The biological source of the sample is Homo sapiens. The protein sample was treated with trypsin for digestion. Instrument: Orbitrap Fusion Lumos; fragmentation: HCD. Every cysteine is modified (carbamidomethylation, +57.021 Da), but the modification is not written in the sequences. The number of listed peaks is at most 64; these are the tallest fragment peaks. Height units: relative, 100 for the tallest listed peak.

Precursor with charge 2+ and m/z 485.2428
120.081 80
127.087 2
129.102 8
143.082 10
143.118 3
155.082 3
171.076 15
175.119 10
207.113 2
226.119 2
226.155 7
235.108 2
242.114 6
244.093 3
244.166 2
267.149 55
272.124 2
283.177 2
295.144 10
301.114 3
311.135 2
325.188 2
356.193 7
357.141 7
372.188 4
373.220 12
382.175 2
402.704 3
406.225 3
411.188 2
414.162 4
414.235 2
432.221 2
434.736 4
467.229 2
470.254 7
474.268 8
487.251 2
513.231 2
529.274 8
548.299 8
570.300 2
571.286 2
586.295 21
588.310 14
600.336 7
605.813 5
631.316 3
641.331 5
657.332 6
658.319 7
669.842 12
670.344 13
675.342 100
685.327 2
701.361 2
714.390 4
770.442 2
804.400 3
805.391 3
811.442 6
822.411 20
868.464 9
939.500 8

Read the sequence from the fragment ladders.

Since the precursor at m/z 485.2428 has charge 2+, its neutral mass is 968.471 Da.

Starting from water plus a proton (19.018), the y series reads from the C-terminus:
y1 175.119: +156.101 = R
y3 373.220: +198.101 = maybe P + T; order not shown
y4 474.268: +101.048 = T
y5 588.310: +114.042 = N
y6 675.342: +87.032 = S
y7 822.411: +147.069 = F
Spacing between the final y ion and MH+: 147.07 = F

The b ions, taken from the N-terminus, build up from a proton (1.007):
b2 295.144: +294.137 = possibly F + F
b3 382.175: +87.031 = S

What the steps support is FFSNT{198.101}R; they leave the rest open.

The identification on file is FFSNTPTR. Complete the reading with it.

198.101 = PT (calculated 198.100)
Total: 968.472 Da calculated, 968.471 Da from the precursor.

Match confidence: 0.99
Interpreted peaks: 120.081: immonium F | 175.119: y1+ | 207.113: int FS-CO | 235.108: int FS | 267.149: a2+ | 295.144: b2+ | 356.193: y3-NH3+ | 373.220: y3+ | 382.175: b3+ | 402.704: y7-H2O++ | 474.268: y4+ | 570.300: y5-H2O+ | 571.286: y5-NH3+ | 588.310: y5+ | 657.332: y6-H2O+ | 658.319: y6-NH3+ | 675.342: y6+ | 804.400: y7-H2O+ | 805.391: y7-NH3+ | 822.411: y7+